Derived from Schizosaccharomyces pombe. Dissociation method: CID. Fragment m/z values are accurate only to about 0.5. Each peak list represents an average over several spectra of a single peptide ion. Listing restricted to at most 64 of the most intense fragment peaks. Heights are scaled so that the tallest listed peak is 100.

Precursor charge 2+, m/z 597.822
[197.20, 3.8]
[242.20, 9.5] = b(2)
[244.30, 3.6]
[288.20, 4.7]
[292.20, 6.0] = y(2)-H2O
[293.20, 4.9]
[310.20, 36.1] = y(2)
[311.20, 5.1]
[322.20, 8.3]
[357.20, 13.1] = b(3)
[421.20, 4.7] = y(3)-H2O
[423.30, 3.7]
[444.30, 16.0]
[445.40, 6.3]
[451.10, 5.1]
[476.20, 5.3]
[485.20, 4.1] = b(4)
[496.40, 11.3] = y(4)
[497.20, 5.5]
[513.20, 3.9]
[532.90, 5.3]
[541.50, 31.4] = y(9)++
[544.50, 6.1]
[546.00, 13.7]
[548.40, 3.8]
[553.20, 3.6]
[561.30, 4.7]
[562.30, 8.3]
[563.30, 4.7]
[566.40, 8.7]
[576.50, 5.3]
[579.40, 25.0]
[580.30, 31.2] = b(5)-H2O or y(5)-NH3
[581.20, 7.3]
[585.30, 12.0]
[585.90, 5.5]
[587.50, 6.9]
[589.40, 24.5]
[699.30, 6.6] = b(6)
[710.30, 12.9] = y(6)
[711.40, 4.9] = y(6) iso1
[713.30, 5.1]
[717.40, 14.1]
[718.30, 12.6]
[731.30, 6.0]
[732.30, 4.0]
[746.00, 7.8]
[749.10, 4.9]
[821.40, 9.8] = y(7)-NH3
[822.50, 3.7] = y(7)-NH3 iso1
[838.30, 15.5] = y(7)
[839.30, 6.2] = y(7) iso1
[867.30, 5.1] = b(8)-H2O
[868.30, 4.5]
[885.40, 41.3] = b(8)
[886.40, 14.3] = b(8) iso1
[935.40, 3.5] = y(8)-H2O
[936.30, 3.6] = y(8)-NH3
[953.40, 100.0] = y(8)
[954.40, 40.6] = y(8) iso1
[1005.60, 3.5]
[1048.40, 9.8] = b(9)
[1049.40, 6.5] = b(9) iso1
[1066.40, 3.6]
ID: LKDQLTGEYK
Reliability: 99%
Chemical formula: C53H87N13O18 | Calculated monoisotopic mass: 1193.6292 Da | Bonds covered: 7 of 9 | Protein's organism: Schizosaccharomyces pombe | Order not shown by the fragments: L5-T6, G7-E8